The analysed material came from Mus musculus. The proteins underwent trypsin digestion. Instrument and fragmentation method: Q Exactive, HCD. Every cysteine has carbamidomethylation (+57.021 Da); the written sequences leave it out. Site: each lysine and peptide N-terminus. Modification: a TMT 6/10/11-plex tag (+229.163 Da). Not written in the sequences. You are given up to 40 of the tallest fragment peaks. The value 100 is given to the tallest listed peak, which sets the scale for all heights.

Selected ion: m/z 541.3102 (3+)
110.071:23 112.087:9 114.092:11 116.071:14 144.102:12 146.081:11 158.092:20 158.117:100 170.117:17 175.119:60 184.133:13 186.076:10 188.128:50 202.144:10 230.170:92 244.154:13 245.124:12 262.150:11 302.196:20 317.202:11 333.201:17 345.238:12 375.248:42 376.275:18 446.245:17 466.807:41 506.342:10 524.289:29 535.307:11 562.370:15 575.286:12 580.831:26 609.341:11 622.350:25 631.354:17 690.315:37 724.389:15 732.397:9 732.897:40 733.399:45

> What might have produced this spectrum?
SEEDKLTVSR 99%

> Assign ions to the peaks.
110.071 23 none
112.087 9 immonium R-NH3
114.092 11 none
116.071 14 none
144.102 12 none
146.081 11 none
158.092 20 y1-NH3
158.117 100 none
170.117 17 none
175.119 60 y1
184.133 13 none
186.076 10 none
188.128 50 none
202.144 10 none
230.170 92 cleaved tag
244.154 13 none
245.124 12 y2-NH3
262.150 11 y2
302.196 20 none
317.202 11 b1
333.201 17 none
345.238 12 none
375.248 42 none
376.275 18 none
446.245 17 b2
466.807 41 y6²⁺
506.342 10 none
524.289 29 b5²⁺
535.307 11 precursor-H2O³⁺
562.370 15 none
575.286 12 b3
580.831 26 b6²⁺
609.341 11 none
622.350 25 b7-H2O²⁺
631.354 17 b7²⁺
690.315 37 b4
724.389 15 none
732.397 9 none
732.897 40 none
733.399 45 none

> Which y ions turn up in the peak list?
y1, y2 and y6.

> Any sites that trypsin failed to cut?
1, after K5.

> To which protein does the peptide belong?
ATP synthase F(1) complex catalytic subunit beta, mitochondrial (Atp5f1b, P56480), residues 447 to 456.

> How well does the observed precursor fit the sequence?
The calculated m/z comes out at 541.3102, for an error of 0.0 ppm.